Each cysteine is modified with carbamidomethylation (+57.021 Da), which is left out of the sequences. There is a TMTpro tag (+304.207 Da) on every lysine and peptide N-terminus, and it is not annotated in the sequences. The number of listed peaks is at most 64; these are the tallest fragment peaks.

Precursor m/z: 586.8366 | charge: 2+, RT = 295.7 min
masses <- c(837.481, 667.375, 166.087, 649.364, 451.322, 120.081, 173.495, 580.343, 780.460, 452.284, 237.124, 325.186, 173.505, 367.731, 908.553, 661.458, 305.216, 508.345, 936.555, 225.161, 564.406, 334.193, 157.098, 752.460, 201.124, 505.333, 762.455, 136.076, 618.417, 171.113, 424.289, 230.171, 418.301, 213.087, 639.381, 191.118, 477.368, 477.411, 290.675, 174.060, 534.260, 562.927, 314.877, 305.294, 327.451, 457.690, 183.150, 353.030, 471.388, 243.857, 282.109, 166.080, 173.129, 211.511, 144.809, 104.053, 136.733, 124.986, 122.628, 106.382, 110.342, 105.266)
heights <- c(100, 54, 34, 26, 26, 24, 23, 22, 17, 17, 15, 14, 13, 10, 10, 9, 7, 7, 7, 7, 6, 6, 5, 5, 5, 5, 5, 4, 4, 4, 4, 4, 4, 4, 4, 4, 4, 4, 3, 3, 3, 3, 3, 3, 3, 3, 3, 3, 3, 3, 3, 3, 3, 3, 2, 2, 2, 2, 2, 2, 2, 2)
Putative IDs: {"FQSLGVAF": "almost certain, 99%"}
PTMs: only the fixed ones
Elemental formula: C50[13C]7H86N10[15N]2O14
Error: +2.1 ppm
Share of listed intensity explained: 62%
Bonds covered: 7 of 7
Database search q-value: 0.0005
From protein: Ras-related protein Rab-7a (Rab7a, P51150)
Termini: one end was not made by the enzyme
Order taken from the database: none
Explained peaks: 837.481 (b5), 667.375 (b3), 166.087 (y1), 649.364 (b3-H2O), 120.081 (immonium F), 580.343 (b2), 780.460 (b4), 452.284 (b1), 237.124 (y2), 908.553 (a6), 305.216 (intact tag), 936.555 (b6), 157.098 (GV internal), 752.460 (a4), 201.124 (SL internal), 762.455 (b4-H2O), 171.113 (LG internal), 424.289 (a1), 639.381 (a3), 173.129 (SL-CO internal)

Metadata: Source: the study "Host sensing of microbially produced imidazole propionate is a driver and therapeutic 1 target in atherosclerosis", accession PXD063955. Organism of origin: Mus musculus. The sample was digested using trypsin. For these measurements the instrument was Orbitrap Fusion and fragmentation was done by HCD.